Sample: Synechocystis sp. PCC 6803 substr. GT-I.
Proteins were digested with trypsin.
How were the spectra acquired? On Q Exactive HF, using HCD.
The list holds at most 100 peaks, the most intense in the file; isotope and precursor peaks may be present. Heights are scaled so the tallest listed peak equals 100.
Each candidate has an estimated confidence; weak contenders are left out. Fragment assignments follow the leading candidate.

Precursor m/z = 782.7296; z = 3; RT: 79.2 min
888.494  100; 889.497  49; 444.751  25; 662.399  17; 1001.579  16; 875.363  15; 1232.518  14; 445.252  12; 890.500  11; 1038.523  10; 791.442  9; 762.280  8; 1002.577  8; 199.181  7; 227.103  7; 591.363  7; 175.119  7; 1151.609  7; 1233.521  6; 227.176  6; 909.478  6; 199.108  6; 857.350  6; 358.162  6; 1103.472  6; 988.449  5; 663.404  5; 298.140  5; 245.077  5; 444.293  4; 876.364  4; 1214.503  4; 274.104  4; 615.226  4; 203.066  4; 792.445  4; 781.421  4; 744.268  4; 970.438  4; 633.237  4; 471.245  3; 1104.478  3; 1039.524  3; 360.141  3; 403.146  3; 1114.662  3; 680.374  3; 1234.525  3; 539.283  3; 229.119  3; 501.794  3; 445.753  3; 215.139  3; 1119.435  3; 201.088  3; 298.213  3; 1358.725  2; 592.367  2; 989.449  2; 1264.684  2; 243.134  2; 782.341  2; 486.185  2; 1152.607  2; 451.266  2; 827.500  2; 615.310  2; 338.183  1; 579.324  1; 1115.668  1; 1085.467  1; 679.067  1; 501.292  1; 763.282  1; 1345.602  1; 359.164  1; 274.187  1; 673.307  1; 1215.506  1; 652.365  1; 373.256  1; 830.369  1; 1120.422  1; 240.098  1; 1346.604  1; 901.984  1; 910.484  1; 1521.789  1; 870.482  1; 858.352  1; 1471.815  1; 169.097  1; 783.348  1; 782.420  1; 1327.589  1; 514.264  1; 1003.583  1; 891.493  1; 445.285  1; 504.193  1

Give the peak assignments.
175.119 → y1 +R
274.187 → y2 +V
373.256 → y3 +V
444.293 → y4 +A
591.363 → y5 +F
662.399 → y6 +A
791.442 → y7 +E
888.494 → y8 +P
444.751 → y8^2
1001.579 → y9 +L
501.292 → y9^2
1114.662 → y10 +I
1358.725 → y12 +DE
1471.815 → y13 +L
203.066 → b2 +SD
274.104 → b3 +A
403.146 → b4 +E
504.193 → b5 +T
633.237 → b6 +E
762.280 → b7 +E
875.363 → b8 +I
988.449 → b9 +L
1103.472 → b10 +D
1232.518 → b11 +E
1345.602 → b12 +I
870.482 → y8-18
486.185 → b5-18
615.226 → b6-18
744.268 → b7-18
857.350 → b8-18
970.438 → b9-18
1085.467 → b10-18
1214.503 → b11-18
1327.589 → b12-18
199.108 → PE-28 internal
201.088 → AE internal
215.139 → EI-28 internal
227.103 → PE internal
229.119 → LD internal
243.134 → EI internal
245.077 → DE internal
298.140 → PEA internal
358.162 → LDE internal
360.141 → ETE internal
471.245 → EILD internal
615.310 → PEAFAV internal
359.164 → LDE internal isotope
445.252 → y8^2 isotope
445.753 → y8^2 2nd isotope
592.367 → y5 isotope
663.404 → y6 isotope
763.282 → b7 isotope
792.445 → y7 isotope
858.352 → b8-18 isotope
876.364 → b8 isotope
889.497 → y8 isotope
890.500 → y8 2nd isotope
989.449 → b9 isotope
1002.577 → y9 isotope
1003.583 → y9 2nd isotope
1104.478 → b10 isotope
1115.668 → y10 isotope
1215.506 → b11-18 isotope
1233.521 → b11 isotope
1234.525 → b11 2nd isotope
1346.604 → b12 isotope

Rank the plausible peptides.
SDAETEEILDEILPEAFAVVR
Confidence: 99%
Probable co-eluting peptide: IIAFTPAIEQLIEQTTQLYR, charge 3, m/z 783.43; its peaks: b2 227.176, b3 298.213, y2 338.183, y3 451.266, y4 579.324, y5 680.374, y6 781.421, b8 827.500, y7 909.478, y8 1038.523, y9 1151.609, y10 1264.684, y12 1521.789